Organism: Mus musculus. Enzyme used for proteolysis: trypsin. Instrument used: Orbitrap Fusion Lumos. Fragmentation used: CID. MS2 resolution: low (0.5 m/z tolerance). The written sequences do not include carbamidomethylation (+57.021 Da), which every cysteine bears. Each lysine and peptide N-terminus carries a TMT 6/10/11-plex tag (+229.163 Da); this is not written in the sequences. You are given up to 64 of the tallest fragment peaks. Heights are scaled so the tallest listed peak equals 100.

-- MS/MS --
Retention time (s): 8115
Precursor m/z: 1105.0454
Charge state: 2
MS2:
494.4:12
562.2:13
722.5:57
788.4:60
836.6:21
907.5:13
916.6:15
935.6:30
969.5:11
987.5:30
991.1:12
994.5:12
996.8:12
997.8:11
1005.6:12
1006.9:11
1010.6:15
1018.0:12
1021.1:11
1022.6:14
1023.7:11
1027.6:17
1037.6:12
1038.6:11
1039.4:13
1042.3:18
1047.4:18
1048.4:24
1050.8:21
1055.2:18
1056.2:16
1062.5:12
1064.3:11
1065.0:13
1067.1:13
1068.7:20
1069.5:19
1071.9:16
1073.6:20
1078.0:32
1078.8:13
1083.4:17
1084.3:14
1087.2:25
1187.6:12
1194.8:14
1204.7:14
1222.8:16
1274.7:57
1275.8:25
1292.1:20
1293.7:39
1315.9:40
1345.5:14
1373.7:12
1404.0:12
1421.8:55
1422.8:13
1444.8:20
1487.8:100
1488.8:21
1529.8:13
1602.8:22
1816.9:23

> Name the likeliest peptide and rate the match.
* YTIDNVSSLAQPEEEER | 0.99

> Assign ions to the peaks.
b2 494.4 | y4 562.2 | b4 722.5 | y6 788.4 | b5 836.6 | a6 907.5 | y7 916.6 | b6 935.6 | y8-18 969.5 | y8 987.5 | b7-17 1005.6 | b7 1022.6 | y10 1187.6 | a9 1194.8 | b9-18 1204.7 | b9 1222.8 | y11 1274.7 | b10 1293.7 | y12 1373.7 | b11 1421.8 | b11+i 1422.8 | y13 1487.8 | y13+i 1488.8 | y14 1602.8 | y16 1816.9

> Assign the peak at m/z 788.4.
Peak at m/z 788.4, assigned y6: the last 6 residues (PEEEER), charge 1+.

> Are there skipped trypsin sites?
The peptide contains none.